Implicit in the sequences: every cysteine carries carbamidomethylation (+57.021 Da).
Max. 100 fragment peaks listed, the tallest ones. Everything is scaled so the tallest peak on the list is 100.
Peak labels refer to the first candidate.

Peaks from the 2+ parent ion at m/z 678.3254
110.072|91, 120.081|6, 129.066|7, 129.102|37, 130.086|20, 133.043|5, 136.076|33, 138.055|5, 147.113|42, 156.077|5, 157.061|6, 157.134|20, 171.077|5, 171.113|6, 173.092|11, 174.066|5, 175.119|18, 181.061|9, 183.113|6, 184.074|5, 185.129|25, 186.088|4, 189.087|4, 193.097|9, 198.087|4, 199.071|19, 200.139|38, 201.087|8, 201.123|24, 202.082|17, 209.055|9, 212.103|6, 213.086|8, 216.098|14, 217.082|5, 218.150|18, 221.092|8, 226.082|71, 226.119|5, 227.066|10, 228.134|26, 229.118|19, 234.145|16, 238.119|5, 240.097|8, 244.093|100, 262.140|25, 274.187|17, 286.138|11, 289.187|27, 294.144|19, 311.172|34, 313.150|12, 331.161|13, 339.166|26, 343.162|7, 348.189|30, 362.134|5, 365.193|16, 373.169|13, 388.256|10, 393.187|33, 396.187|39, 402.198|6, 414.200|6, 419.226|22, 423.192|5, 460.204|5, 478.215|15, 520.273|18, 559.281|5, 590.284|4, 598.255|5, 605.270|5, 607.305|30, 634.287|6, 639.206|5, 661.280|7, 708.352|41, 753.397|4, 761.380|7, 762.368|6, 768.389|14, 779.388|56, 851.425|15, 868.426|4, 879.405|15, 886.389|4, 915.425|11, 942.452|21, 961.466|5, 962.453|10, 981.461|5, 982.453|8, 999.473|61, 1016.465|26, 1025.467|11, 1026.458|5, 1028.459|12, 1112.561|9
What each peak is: 129.102: y1-H2O+ | 130.086: y1-NH3+ | 136.076: imm(Y) | 147.113: y1+ | 171.077: int(TS-H2O) | 171.113: int(IG) | 173.092: int(AT) | 184.074: int(NS-H2O) | 186.088: int(AN) | 189.087: int(TS) | 193.097: int(GY-CO) | 200.139: int(NI-CO) | 202.082: int(NS) | 216.098: a2+ | 221.092: int(GY) | 226.082: b2-H2O+ | 227.066: b2-NH3+ | 228.134: int(NI) | 234.145: y2+ | 244.093: b2+ | 331.161: y3-NH3+ | 339.166: b3-H2O+ | 348.189: y3+ | 396.187: b4-H2O+ | 402.198: y4-NH3+ | 414.200: b4+ | 419.226: y4+ | 520.273: y5+ | 590.284: y6-NH3+ | 607.305: y6+ | 708.352: y7+ | 761.380: y8-H2O+ | 762.368: y8-NH3+ | 779.388: y8+ | 942.452: y9+ | 981.461: y10-H2O+ | 982.453: y10-NH3+ | 999.473: y10+ | 1112.561: y11+
Matches:
  ENIGYATSTANSK | 99%
Modifications: none | Formula: C56H90N16O23 | Calculated mass: 1354.6365 Da | Matched intensity: 53% | Bonds covered: 11 of 12 | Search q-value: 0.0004 | Residues the ladder does not order: E1-N2

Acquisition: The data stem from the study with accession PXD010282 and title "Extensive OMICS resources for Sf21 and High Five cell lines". Species in the dataset: Spodoptera frugiperda and Trichoplusia ni. Digestion: trypsin. Where isotope peaks gave a fragment's charge, it was converted to its singly charged m/z.